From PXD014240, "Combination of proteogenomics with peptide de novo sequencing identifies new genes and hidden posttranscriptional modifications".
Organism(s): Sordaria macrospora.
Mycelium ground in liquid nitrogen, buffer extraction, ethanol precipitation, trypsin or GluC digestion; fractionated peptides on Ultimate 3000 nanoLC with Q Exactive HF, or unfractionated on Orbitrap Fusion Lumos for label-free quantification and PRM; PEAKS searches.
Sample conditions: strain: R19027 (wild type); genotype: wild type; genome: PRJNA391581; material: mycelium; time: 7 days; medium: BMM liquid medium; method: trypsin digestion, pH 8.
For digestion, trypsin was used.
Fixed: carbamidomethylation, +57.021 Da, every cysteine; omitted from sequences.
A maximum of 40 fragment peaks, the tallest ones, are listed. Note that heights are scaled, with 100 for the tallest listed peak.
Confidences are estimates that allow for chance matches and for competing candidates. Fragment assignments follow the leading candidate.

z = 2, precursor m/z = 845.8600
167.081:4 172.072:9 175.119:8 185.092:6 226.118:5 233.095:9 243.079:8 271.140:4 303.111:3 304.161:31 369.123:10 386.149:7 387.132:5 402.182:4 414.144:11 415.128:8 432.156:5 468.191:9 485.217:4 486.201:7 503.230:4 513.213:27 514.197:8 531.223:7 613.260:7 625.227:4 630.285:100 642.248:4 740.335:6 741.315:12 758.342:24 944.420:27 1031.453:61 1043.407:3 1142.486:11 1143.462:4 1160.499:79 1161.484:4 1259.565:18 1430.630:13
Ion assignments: internal-GN 172.072 | y1 175.119 | internal-QP 226.118 | a2 233.095 | b2-H2O 243.079 | internal-GNV 271.140 | internal-MGN 303.111 | y2 304.161 | internal-MGNV 402.182 | b4-H2O 414.144 | b4-NH3 415.128 | b4 432.156 | a5 503.230 | b5-H2O 513.213 | b5-NH3 514.197 | b5 531.223 | y5-NH3 613.260 | y5 630.285 | y6-H2O 740.335 | y6-NH3 741.315 | y6 758.342 | y7 944.420 | y8 1031.453 | y9-H2O 1142.486 | y9-NH3 1143.462 | y9 1160.499 | y10 1259.565 | y12 1430.630
Best match: EMGNVESWQPNDER, very strong
Calculated mass: 1689.7053 Da
Precursor mass error: +0.1 ppm
Share of listed intensity explained: 89%
Bond coverage: 9 of 13
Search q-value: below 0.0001
Taxon: Sordaria macrospora